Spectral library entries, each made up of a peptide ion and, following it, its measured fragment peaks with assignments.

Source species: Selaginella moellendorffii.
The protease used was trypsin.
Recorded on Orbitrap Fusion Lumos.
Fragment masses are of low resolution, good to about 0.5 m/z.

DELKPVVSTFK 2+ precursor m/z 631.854
245.15 (I=0.05) = b2
510.07 (I=0.20) = y9²⁺
517.48 (I=0.05)
530.19 (I=0.11)
539.09 (I=0.05)
562.71 (I=0.05)
565.57 (I=0.09) = b5-H2O or y10-H2O²⁺
574.47 (I=0.10) = y10²⁺
581.58 (I=0.05) = y5
583.64 (I=0.09) = b5
596.07 (I=0.06)
598.88 (I=0.05)
604.03 (I=0.05)
604.85 (I=0.05)
606.15 (I=0.04)
607.11 (I=0.05)
610.20 (I=0.13)
612.57 (I=0.07)
613.37 (I=0.12)
614.17 (I=0.29)
615.13 (I=0.09)
616.19 (I=0.07)
617.11 (I=0.06)
620.08 (I=0.20)
621.04 (I=0.14)
622.29 (I=0.27)
623.25 (I=0.46) = precursor-H2O²⁺
624.03 (I=0.07)
658.72 (I=0.04)
733.64 (I=0.05)
777.63 (I=1.00) = y7
778.67 (I=0.26) = y7 13C
781.83 (I=0.04) = b7
821.99 (I=0.07)
825.62 (I=0.05)
827.89 (I=0.08)
862.75 (I=0.06)
905.82 (I=0.10) = y8
907.01 (I=0.04) = y8 13C
957.80 (I=0.06)
Probability correct: 99%

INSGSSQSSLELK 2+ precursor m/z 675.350
503.40 (I=0.15)
504.39 (I=0.05)
575.62 (I=0.34)
576.50 (I=0.06)
590.65 (I=0.12)
610.24 (I=0.07)
612.55 (I=0.05)
619.27 (I=0.11) = y12²⁺
619.99 (I=0.05)
634.74 (I=0.05)
639.45 (I=0.07)
640.47 (I=0.07)
643.06 (I=0.10)
644.17 (I=0.07)
648.76 (I=0.07)
649.42 (I=0.06)
656.54 (I=0.06) = b7-H2O
657.66 (I=0.24)
658.54 (I=0.30) = y6-H2O
662.51 (I=0.09)
665.01 (I=0.06)
666.72 (I=1.00) = precursor-H2O²⁺
667.56 (I=0.30)
688.57 (I=0.06)
775.64 (I=0.06)
805.73 (I=0.05)
847.60 (I=0.11)
848.63 (I=0.08)
880.58 (I=0.06)
891.78 (I=0.06) = y8
892.69 (I=0.05)
922.69 (I=0.05)
978.78 (I=0.06) = y9
1035.65 (I=0.10) = y10
1036.72 (I=0.09)
1037.71 (I=0.14)
1038.78 (I=0.06)
1122.76 (I=0.18) = y11
1123.86 (I=0.19)
1124.77 (I=0.05)
Probability correct: 99%